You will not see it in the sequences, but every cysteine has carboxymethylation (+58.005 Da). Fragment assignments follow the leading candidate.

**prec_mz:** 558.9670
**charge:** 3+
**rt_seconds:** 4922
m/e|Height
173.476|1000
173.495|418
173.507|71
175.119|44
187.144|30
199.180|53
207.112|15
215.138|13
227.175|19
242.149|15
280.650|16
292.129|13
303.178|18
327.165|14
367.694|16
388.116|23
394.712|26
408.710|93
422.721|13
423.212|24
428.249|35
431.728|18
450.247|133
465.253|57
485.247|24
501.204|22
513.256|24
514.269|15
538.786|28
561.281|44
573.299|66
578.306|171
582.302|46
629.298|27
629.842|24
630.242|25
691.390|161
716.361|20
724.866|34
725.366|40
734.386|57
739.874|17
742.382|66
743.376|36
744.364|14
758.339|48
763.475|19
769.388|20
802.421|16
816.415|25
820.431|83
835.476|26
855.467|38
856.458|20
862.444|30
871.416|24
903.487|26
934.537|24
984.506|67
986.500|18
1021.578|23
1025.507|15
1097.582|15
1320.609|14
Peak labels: 175.12 [y1] | 303.18 [y2] | 450.25 [y3] | 578.31 [y4] | 691.39 [y5] | 820.43 [y6] | 1320.61 [y10] | 724.87 [y11++] | 227.18 [b2] | 742.38 [b6] | 855.47 [b7] | 984.51 [b8] | 1097.58 [b9] | 561.28 [y4-NH3] | 802.42 [y6-H2O] | 199.18 [a2] | 388.12 [PCE internal] | 501.20 [PCEL internal] | 630.24 [PCELE internal] | 725.37 [y11++ isotope]
Possible identities: {"LLKPCELELQFQR": "99%"}
Modifications: only the fixed ones | Chemical formula: C75H123N19O22S | Mass error: -1.1 ppm | Matched intensity: 29% | Backbone bonds with an ion: 9 of 12 | Observed mass: 1673.879 Da

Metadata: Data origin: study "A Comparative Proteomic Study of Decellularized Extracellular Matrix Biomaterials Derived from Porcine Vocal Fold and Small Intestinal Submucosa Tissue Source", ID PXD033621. Organism(s): Sus scrofa. The proteins underwent trypsin digestion. Acquisition instrument: Orbitrap Fusion.